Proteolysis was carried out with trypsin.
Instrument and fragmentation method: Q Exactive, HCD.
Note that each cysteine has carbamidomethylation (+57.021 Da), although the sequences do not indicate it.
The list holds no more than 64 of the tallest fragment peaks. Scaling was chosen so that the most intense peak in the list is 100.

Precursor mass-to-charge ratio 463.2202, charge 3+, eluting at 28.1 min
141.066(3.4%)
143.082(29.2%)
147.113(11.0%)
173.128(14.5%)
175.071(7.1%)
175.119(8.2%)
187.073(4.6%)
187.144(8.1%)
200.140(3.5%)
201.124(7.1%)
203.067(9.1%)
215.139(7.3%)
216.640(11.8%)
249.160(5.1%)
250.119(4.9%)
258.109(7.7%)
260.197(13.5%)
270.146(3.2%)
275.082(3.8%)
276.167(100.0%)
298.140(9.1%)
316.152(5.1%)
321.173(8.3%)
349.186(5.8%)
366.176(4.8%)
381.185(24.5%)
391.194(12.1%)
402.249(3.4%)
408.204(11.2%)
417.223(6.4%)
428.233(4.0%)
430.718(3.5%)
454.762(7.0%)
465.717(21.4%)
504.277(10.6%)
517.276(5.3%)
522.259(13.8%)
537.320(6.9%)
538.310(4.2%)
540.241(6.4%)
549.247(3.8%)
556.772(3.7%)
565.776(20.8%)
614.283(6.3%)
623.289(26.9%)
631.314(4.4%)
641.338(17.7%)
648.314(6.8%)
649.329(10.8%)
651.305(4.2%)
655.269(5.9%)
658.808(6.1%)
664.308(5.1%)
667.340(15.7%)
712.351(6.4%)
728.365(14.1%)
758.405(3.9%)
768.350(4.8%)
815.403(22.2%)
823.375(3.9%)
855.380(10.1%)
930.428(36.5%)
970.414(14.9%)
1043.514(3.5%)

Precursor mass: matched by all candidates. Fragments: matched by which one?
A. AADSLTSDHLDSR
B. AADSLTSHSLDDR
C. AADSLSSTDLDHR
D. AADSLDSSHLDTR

The peptide is AADSLDSSHLDTR (D).

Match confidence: 0.99
Interpreted peaks: 143.082 -> b2, 173.128 -> int(SL-CO), 175.071 -> int(SS), 175.119 -> y1, 187.073 -> int(AD), 201.124 -> int(SL), 203.067 -> int(DS), 258.109 -> b3, 276.167 -> y2, 298.140 -> int(DSL-H2O), 316.152 -> int(DSL), 321.173 -> y5++, 366.176 -> int(HLD), 391.194 -> y3, 408.204 -> y7++, 465.717 -> y8++, 504.277 -> y4, 522.259 -> y9++, 556.772 -> y10-H2O++, 565.776 -> y10++, 614.283 -> y11-H2O++, 623.289 -> y11++, 641.338 -> y5, 658.808 -> y12++, 728.365 -> y6, 815.403 -> y7, 930.428 -> y8, 1043.514 -> y9